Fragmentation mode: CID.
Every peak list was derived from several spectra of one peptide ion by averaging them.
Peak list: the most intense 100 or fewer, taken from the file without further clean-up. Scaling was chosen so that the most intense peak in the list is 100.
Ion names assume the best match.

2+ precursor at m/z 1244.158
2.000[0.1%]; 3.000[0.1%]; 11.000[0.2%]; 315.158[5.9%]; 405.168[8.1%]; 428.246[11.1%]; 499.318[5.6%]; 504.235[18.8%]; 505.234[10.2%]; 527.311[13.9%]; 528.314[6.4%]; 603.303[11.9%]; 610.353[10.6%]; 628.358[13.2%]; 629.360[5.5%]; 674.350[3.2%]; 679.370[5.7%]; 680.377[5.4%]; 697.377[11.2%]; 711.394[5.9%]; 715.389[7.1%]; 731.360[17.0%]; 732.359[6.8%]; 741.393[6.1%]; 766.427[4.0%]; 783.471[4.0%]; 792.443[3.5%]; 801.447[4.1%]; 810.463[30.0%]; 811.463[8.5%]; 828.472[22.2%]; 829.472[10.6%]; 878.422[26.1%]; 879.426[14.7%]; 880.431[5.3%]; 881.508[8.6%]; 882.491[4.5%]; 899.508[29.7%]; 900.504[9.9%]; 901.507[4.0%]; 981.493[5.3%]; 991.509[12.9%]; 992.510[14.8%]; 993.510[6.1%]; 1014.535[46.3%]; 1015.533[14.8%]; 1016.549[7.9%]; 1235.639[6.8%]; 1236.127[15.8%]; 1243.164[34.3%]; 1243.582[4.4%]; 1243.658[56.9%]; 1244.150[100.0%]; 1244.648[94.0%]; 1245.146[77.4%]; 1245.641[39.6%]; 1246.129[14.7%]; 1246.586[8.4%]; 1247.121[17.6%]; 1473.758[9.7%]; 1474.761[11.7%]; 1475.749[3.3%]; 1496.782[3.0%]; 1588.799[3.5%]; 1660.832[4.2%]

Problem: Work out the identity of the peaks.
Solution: 1244.150: parent(2+); 1244.648: parent(2+) M+1; 1245.146: parent(2+) M+2; 1014.535: b10; 1245.641: parent(2+) M+3; 810.463: b8-H2O; 899.508: b9; 878.422: y8; 828.472: b8; 504.235: y4; 731.360: y7; 1236.127: parent-NH3(2+) M+1; 992.510: y9 M+1; 1015.533: b10 M+1; 879.426: y8 M+1; 527.311: b5; 628.358: b6; 991.509: y9; 603.303: y5; 1474.761: y14 M+1; 697.377: b7-H2O; 428.246: b4; 829.472: b8 M+1; 610.353: b6-H2O; 505.234: y4 M+1; 900.504: b9 M+1; 1473.758: y14; 881.508: b9-H2O; 811.463: b8-H2O M+1; 405.168: y3; 1016.549: b10 M+2; 715.389: b7; 1235.639: parent-NH3(2+); 732.359: y7 M+1; 528.314: b5 M+1; 993.510: y9 M+2; 315.158: b3; 499.318: a5; 629.360: b6 M+1; 880.431: y8 M+2; 882.491: b9-NH3; 901.507: b9 M+2; 1475.749: y14 M+2; 1496.782: b15

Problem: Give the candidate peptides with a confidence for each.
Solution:
  VSQIVTSLADPSANIIFGAVVDDR [very high, 99%]

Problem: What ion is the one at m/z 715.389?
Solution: The ion observed at m/z 715.389 is b7. It represents the first 7 residues (VSQIVTS), charge 1+.